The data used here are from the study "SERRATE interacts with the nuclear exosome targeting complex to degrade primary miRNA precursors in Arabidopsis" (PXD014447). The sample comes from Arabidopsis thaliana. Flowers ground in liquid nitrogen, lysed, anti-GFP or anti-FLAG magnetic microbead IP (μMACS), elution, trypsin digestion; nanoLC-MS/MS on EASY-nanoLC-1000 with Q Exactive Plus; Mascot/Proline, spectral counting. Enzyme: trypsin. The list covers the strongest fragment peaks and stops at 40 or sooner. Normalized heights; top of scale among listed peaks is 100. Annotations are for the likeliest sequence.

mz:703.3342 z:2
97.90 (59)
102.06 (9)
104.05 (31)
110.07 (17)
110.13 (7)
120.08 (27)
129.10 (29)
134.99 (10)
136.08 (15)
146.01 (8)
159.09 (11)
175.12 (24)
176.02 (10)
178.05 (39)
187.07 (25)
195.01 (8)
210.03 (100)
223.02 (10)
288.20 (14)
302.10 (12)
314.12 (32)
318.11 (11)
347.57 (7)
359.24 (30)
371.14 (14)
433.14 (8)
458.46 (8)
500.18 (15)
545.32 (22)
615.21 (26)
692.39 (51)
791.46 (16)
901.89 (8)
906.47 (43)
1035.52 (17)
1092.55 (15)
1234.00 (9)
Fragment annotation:
- y1, 175.12
- y2, 288.20
- y3, 359.24
- y4, 545.32
- y5, 692.39
- y6, 791.46
- y7, 906.47
- y8, 1035.52
- y9, 1092.55
- b3, 314.12
- b4, 371.14
- b5, 500.18
- b6, 615.21
- internal-GE, 187.07
- internal-GED, 302.10
- internal-MGE, 318.11
- internal-MGED, 433.14
- E immonium, 102.06
- M immonium, 104.05
- F immonium, 120.08
- W immonium, 159.09
First choice: [-17.0265]-QAMGEDVFWAIR (confidence 0.99)
PTMs: cyclisation to pyroglutamate on the N-terminus | Molecular formula: C64H92N16O18S | Intensity explained: 57% | Backbone bonds with an ion: 9 of 11 | Observed mass: 1404.654 Da | Order not shown by the fragments: Q1-M3